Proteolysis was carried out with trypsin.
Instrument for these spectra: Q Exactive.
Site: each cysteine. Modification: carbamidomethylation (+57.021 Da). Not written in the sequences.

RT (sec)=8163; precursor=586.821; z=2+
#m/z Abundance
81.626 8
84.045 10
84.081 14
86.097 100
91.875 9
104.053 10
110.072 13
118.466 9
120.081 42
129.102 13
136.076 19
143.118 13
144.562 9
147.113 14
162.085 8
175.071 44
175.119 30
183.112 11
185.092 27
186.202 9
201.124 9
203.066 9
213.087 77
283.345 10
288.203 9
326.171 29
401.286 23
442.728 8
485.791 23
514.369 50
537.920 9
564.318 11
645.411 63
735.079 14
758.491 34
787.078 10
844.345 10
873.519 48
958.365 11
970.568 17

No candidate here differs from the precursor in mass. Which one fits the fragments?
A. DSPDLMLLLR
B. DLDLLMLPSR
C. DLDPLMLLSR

A
b and y ion matches: 10 for A, 1 for B and 1 for C.

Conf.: 99%
Annotation: immonium L/I 86.097; internal PD 213.087; y5 645.411; y4 514.369; y7 873.519; a2 175.071; y6 758.491; y1 175.119; internal PDL 326.171; internal SP 185.092; y3 401.286; y8^2+ 485.791; y8 970.568; immonium M 104.053; y2 288.203; b2 203.066